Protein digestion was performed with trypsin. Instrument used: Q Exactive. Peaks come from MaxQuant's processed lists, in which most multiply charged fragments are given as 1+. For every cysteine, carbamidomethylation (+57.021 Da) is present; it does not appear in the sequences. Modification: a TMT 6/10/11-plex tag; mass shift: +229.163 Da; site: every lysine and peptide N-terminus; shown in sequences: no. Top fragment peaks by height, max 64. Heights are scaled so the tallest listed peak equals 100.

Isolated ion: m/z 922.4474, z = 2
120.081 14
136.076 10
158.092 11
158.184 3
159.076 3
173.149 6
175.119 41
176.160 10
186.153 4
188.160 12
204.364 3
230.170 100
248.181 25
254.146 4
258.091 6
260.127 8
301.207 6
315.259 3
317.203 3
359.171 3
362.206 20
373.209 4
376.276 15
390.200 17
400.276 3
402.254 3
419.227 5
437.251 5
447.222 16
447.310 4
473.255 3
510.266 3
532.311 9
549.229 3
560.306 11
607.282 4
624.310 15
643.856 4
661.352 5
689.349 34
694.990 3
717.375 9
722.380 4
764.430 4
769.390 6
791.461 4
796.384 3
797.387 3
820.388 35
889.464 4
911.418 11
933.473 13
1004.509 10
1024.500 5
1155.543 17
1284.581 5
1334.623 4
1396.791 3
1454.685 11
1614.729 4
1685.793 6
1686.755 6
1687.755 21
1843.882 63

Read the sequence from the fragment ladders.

Given a precursor m/z of 922.4474 and a charge of 2+, the neutral mass equals 1842.880 Da.

y series | from C-terminus | start H2O + H+ (19.018):
y1 175.119: +156.101 = R
y? 510.266: +335.147 = residues left unassigned
y? 624.310: +114.044 = N
y? 911.418: +287.108 = a gap that could be T + W
y? 1024.500: +113.082 = L/I
y? 1155.543: +131.043 = M
y? 1284.581: +129.038 = E
y? 1454.685: +170.104 = a gap that could be A + V, or G + L/I
What remains between the final y ion and the whole peptide (MH+)? 389.20 = C(+57.02) with the terminal +229.16

The b ladder begins at 1.007 (a proton) and is read from the N-terminus:
b1 390.200: +389.193 = C(+57.02) with the terminal +229.16
b2 447.222: +57.022 = G
b3 560.306: +113.084 = L/I
b4 689.349: +129.043 = E
b5 820.388: +131.039 = M
b6 933.473: +113.085 = L/I
b7 1004.509: +71.036 = A
b? 1334.623: +330.114 = residues left unassigned

Joining the ladders at b 1004.509 and y 624.310: 216.08 = a gap that could be D + T, or E + S

Putting the steps together: CGLEMLA<gap 216.08>N<gap 335.147>R. This is not a full sequence. L stands for leucine or isoleucine, which have the same mass.

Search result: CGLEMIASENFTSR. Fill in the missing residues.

216.08 = SE (calculated 216.075)
335.147 = FTS (calculated 335.148)
Total: 1842.881 Da calculated, 1842.880 Da from the precursor.

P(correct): 99%
Peaks accounted for: [(120.081, "Imm-F"), (158.092, "y1-17"), (159.076, "internal-AS"), (175.119, "y1"), (230.170, "whole tag"), (362.206, "a1"), (390.200, "b1"), (419.227, "a2"), (447.222, "b2"), (510.266, "y4"), (532.311, "a3"), (560.306, "b3"), (607.282, "y5-17"), (624.310, "y5"), (661.352, "a4"), (689.349, "b4"), (820.388, "b5"), (911.418, "y8"), (933.473, "b6"), (1004.509, "b7"), (1024.500, "y9"), (1155.543, "y10"), (1284.581, "y11"), (1334.623, "b10"), (1454.685, "y13"), (1843.882, "parent")]